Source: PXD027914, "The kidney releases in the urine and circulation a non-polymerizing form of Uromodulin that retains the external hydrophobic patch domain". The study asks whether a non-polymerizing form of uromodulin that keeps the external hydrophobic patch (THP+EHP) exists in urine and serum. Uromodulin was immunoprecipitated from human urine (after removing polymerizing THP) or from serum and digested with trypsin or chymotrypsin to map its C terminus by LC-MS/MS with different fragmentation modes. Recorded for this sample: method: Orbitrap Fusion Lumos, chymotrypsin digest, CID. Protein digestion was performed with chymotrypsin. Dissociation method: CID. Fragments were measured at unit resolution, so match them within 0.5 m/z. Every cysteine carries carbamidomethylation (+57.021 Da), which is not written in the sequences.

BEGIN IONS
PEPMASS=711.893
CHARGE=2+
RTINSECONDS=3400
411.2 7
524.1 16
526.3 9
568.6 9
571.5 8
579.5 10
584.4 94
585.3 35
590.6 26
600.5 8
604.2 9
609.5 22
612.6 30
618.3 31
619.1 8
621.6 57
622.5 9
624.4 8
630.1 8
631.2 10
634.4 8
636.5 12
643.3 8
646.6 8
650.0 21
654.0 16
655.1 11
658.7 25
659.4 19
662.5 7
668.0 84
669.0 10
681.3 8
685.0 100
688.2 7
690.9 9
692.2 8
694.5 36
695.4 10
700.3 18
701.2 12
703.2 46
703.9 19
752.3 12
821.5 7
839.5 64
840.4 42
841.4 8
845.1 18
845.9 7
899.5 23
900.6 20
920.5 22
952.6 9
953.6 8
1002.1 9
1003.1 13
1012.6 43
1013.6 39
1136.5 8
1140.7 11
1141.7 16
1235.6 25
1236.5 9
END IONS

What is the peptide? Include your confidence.
RAQLDPAFIKTY
Assignment confidence: 99%
Also possible: none found

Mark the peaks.
584.4 is b5; 839.5 is y7; 621.6 is b11++; 703.2 is prec-H2O++; 1012.6 is b9; 840.4 is y7 isotope; 585.3 is b5 isotope; 899.5 is b8; 524.1 is y4; 752.3 is b7; 1140.7 is b10; 681.3 is b6; 821.5 is y7-H2O; 411.2 is y3

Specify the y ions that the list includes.
y3, y4 and y7.

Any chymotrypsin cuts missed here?
After L4 and F8; 2 in total.

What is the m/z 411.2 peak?
m/z 411.2 = y3; the last 3 residues (KTY), charge 1+.